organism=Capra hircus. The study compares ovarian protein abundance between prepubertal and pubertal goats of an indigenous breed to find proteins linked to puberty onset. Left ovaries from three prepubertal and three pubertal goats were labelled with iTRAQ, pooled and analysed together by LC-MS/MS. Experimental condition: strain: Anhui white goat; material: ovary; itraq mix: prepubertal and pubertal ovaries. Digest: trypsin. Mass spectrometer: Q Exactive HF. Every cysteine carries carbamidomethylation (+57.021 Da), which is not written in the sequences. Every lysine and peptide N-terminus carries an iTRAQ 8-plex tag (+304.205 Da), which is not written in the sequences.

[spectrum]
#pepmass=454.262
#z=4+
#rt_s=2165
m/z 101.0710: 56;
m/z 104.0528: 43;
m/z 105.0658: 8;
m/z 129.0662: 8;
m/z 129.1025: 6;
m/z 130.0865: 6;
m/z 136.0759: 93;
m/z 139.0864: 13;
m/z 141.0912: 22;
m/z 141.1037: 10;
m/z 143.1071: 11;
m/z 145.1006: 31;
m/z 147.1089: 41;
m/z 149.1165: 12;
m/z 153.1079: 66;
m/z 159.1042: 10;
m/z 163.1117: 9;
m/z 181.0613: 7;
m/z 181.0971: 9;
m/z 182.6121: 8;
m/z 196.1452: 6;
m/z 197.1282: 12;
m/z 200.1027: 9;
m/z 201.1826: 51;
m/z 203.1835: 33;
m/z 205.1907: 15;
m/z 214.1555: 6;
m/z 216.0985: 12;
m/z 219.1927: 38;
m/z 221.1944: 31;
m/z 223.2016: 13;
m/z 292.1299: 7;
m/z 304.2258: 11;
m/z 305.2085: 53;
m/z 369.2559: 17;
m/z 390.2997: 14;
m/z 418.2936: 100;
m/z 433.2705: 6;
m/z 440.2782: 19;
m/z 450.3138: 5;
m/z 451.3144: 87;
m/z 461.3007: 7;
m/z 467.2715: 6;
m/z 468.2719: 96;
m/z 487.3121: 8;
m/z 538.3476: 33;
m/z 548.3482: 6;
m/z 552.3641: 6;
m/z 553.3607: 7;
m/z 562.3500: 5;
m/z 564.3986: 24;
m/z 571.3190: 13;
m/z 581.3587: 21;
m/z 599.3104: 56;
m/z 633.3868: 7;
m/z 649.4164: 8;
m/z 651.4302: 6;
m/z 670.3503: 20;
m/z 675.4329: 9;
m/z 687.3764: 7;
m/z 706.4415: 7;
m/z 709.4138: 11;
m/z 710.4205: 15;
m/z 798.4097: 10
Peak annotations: {"101.0710": "imm. Q", "104.0528": "imm. M", "390.2997": "a1", "418.2936": "b1", "451.3144": "y1", "487.3121": "b2-H2O", "552.3641": "y2", "633.3868": "b3", "649.4164": "y3", "706.4415": "y4"}
Sequence: ISQLTNM(+15.99)GPTK - 0.99
Modified residues: oxidation on M7
Intensity explained: 24%
Bond coverage: 6 of 10
Protein match: Fibrinogen beta chain (FGB, A0A452ENA3)
Residues: 332-342
Measured neutral mass: 1813.019 Da
Order taken from the database: S2-Q3, L4-M7